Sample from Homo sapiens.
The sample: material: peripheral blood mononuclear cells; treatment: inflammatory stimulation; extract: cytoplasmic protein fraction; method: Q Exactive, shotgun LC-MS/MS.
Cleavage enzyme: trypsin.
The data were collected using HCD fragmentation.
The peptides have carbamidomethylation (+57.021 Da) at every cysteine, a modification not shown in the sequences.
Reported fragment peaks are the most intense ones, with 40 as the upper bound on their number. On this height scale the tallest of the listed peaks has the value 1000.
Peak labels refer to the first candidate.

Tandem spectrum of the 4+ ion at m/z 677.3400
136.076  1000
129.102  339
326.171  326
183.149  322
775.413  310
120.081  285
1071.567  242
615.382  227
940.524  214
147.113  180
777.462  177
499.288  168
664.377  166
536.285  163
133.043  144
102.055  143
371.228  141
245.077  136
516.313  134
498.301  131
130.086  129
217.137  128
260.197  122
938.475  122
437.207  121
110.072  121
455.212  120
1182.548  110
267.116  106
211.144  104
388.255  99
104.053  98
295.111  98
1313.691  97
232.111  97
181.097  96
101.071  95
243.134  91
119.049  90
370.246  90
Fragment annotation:
  147.113 y1
  260.197 y2
  388.255 y3
  516.313 y4
  615.382 y5
  775.413 y6
  938.475 y7
  1182.548 y9
  664.377 b6
  777.462 b7
  940.524 b8
  1071.567 b9
  536.285 b9^2
  1313.691 b11
  129.102 y1-H2O
  130.086 y1-NH3
  370.246 y3-H2O
  371.228 y3-NH3
  498.301 y4-H2O
  499.288 y4-NH3
  183.149 int(PI-CO)
  211.144 int(PI)
  243.134 int(LE)
  245.077 int(DE)
  267.116 int(YM-CO)
  295.111 int(YM)
  326.171 int(PID)
  455.212 int(EPID)
  101.071 Imm-Q
  102.055 Imm-E
  104.053 Imm-M
  110.072 Imm-H
  133.043 Imm-C(cam)
  136.076 Imm-Y
Ranked matches:
* KHGLEVIYMIEPIDEYCVQQLK with an M+1 precursor - 0.90
Mods: only the fixed ones; Formula: C122H193N29O36S2; Monoisotopic mass: 2704.3604 Da; Intensity explained: 88%; From protein: Heat shock protein HSP 90-alpha (HSP90AA1, P07900); Location: 513-534; Observed mass: 2705.331 Da (M+1 peak); Residues the ladder does not order: K1-V6, I10-E11, P12-I13, D14-E15